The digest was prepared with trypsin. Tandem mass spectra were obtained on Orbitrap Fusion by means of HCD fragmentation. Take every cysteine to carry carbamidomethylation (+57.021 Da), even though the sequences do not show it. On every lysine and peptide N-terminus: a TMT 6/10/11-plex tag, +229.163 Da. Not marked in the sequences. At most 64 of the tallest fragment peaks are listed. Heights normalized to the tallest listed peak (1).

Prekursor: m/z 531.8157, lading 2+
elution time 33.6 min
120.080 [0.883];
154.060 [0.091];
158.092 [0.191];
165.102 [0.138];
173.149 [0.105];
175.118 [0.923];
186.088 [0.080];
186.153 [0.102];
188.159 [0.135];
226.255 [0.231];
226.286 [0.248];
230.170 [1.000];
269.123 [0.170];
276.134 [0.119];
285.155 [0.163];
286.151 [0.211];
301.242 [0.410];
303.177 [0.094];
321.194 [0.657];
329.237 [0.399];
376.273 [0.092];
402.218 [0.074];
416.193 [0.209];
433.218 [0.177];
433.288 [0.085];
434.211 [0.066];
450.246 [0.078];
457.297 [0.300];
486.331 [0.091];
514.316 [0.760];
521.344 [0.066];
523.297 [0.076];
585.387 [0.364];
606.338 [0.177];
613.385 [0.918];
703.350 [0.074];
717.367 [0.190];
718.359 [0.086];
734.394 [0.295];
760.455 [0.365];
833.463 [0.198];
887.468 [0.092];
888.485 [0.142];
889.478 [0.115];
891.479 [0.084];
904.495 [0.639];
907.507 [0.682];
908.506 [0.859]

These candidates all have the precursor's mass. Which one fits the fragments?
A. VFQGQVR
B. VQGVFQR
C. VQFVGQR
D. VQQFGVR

The answer is B.

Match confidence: 99%
Annotation: 175.118 -> y1, 303.177 -> y2, 450.246 -> y3, 606.338 -> y5, 734.394 -> y6, 329.237 -> b1, 457.297 -> b2, 514.316 -> b3, 613.385 -> b4, 760.455 -> b5, 158.092 -> y1-NH3, 286.151 -> y2-NH3, 433.218 -> y3-NH3, 717.367 -> y6-NH3, 301.242 -> a1, 523.297 -> precursor-NH3²⁺, 186.088 -> int. QG, 276.134 -> int. FQ, 285.155 -> int. QGV, 120.080 -> immonium F, 230.170 -> whole tag